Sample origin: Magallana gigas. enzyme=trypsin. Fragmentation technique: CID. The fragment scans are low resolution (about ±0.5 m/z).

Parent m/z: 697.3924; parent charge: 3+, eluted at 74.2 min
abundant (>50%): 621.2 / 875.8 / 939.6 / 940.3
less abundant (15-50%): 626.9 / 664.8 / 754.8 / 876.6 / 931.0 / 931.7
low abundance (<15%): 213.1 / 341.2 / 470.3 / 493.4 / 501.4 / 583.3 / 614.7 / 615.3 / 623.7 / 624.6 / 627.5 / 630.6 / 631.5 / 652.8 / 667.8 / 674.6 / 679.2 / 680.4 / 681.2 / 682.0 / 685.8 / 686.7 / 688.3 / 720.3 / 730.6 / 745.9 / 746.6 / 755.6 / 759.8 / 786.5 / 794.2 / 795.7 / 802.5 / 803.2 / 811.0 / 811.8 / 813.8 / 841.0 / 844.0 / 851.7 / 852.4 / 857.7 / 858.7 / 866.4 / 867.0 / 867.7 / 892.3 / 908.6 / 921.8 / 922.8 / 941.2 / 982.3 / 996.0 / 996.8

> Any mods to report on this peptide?
Modifications to report: none.

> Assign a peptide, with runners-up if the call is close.
VLQEIFDMEKNIELLKK
ID confidence: 0.99

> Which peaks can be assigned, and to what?
630.6  y5
857.7  y7 +NI
623.7  y10(2+) +MEK
681.2  y11(2+) +D
754.8  y12(2+) +F
811.0  y13(2+) +I
875.8  y14(2+) +E
939.6  y15(2+) +Q
626.9  y15(3+)
664.8  y16(3+) +L
213.1  b2 +VL
341.2  b3 +Q
470.3  b4 +E
583.3  b5 +I
674.6  b11(2+)
795.7  b13(2+) +IE
908.6  b15(2+) +LL
631.5  y5 M+1
858.7  y7 M+1